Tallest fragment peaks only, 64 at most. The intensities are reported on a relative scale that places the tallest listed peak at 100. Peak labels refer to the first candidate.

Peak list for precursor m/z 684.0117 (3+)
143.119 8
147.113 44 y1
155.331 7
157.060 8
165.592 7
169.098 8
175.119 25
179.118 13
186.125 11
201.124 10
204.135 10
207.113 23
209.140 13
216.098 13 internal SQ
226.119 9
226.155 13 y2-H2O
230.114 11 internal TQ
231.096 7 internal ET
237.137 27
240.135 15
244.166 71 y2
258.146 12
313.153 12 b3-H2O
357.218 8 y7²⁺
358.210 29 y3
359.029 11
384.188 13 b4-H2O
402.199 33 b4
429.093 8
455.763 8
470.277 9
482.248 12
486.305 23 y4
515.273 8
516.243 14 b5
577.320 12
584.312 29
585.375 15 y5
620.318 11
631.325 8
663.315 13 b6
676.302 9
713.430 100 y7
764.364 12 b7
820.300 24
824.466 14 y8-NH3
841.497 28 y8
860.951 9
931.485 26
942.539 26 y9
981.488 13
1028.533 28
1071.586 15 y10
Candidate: SDKANFTSQETQGAVKNPK, probability 0.99
Elemental formula: C86H140N26O32; Calculated monoisotopic mass: 2049.0127 Da; Mass error: +0.3 ppm; Precursor neutral mass: 2049.013 Da

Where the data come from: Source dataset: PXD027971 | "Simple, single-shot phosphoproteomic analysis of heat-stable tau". The study's record names Macaca mulatta and Rattus norvegicus. The digest was prepared with trypsin. Data acquired on Q Exactive.